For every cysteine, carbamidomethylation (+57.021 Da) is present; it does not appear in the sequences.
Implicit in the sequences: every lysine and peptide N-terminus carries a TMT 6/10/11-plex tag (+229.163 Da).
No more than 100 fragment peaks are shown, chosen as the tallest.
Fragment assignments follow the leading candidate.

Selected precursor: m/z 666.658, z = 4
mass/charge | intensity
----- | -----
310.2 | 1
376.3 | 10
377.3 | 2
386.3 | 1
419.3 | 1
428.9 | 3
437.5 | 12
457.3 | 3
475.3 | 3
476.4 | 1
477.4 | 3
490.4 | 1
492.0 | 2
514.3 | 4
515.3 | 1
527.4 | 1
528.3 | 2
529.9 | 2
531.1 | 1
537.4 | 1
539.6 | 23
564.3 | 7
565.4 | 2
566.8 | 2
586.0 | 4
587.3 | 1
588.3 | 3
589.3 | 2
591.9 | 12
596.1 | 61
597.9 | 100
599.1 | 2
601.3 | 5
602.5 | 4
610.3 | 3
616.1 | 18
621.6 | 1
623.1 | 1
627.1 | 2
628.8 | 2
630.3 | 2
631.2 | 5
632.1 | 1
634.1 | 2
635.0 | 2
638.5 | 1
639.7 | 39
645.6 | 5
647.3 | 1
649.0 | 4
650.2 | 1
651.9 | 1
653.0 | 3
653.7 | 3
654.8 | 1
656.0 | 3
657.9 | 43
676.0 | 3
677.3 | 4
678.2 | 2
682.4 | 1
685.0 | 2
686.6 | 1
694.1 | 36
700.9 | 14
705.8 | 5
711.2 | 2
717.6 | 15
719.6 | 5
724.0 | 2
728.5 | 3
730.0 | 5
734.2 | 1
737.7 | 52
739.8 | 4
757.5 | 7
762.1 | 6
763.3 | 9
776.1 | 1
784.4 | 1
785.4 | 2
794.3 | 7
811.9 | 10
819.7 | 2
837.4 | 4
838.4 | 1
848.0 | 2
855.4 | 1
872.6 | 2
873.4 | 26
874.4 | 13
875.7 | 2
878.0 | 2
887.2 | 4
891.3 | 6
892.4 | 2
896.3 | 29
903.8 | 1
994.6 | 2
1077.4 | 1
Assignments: 376.3 -> y1 +K, 564.3 -> y3 +ST, 677.3 -> y4 +L, 873.4 -> y6 +PV, 616.1 -> y7++ +K, 694.1 -> y9++ +GV, 737.7 -> y10++ +S, 591.9 -> y12+++ +WL, 763.3 -> b5, 891.3 -> b6 +Q, 639.7 -> b9++ +WLS, 717.6 -> b11++ +GV, 896.3 -> b12++ +K, 377.3 -> y1 isotope, 565.4 -> y3 isotope, 892.4 -> b6 isotope
Proposed peptide: IFSSVQWLSGVKPVLSTK [99%]
Chemical formula: C117[13C]12H210N25[15N]3O31
Share of listed intensity explained: 36%
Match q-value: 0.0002

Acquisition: Species sampled: Mus musculus. Proteolysis: trypsin. Fragmentation was done with CID. MS2 resolution: low (0.5 m/z tolerance).